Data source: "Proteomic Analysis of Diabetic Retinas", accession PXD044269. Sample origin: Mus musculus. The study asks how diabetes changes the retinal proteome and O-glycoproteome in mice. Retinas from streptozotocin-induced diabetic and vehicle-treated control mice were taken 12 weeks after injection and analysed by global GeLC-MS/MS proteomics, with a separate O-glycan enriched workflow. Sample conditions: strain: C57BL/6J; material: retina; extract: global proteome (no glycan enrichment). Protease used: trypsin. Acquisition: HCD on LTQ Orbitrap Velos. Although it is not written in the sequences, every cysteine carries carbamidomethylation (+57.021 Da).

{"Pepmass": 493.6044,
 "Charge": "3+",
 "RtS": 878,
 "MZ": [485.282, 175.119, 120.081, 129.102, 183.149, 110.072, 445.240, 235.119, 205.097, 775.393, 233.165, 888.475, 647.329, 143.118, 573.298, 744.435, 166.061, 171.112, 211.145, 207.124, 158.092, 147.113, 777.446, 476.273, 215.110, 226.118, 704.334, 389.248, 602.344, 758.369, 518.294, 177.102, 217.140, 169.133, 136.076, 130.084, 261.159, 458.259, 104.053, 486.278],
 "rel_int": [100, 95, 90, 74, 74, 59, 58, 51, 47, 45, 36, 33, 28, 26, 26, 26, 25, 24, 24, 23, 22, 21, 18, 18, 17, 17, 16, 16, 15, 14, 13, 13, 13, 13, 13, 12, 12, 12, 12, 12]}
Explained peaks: y1 = 175.119, y8^2 = 485.282, y10^2 = 602.344, b2 = 205.097, y1-NH3 = 158.092, y8-H2O^2 = 476.273, a2 = 177.102, int GAP = 226.118, immonium H = 110.072, immonium F = 120.081
Top hit: FGAPHPQVQSVRR 0.80
Precursor neutral mass: 1477.791 Da